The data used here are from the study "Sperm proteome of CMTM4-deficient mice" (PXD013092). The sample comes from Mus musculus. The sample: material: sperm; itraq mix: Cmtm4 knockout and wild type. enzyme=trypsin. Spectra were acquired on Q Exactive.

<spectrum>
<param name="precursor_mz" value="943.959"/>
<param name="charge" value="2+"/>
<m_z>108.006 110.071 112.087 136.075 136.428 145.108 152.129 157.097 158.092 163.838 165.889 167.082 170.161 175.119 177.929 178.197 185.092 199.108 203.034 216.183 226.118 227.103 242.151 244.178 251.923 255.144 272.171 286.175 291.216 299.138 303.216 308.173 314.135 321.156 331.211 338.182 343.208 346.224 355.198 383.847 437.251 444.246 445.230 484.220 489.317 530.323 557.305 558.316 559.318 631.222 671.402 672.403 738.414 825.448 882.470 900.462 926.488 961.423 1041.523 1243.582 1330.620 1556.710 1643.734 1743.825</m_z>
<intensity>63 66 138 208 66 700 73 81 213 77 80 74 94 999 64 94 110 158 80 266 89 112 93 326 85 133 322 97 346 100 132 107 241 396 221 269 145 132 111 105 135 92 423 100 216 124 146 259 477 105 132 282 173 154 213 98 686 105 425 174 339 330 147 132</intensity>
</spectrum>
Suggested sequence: (+144.10)-VSPESSDDTSTTVVYR, 0.99
Elemental formula: C76[13C]3H127N20[15N]O32
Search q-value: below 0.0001
Source protein: Isoform 2 of Glutaminase kidney isoform, mitochondrial (Gls, D3Z7P3-2)
Protein's organism: Mus musculus
Neutral mass: 1885.903 Da
Stretches of unproven order: P3-E4, S6-D7, T11-V13
Identified fragments: [(175.12, "y(1)+"), (338.18, "y(2)+"), (437.25, "y(3)+"), (738.41, "y(6)+"), (825.45, "y(7)+"), (926.49, "y(8)+"), (1041.52, "y(9)+"), (1243.58, "y(11)+"), (1330.62, "y(12)+"), (1556.71, "y(14)+"), (1643.73, "y(15)+"), (244.18, "b(1)+"), (331.21, "b(2)+"), (557.31, "b(4)+"), (961.42, "b(8)+"), (158.09, "y(1)-NH3+"), (321.16, "y(2)-NH3+"), (216.18, "a(1)+"), (303.22, "a(2)+"), (157.10, "int SP-CO"), (167.08, "int SP-H2O"), (185.09, "int SP"), (199.11, "int PE-CO"), (227.10, "int PE"), (314.14, "int SPE"), (631.22, "int PESSDD"), (112.09, "imm R-NH3"), (136.08, "imm Y"), (145.11, "intact tag")]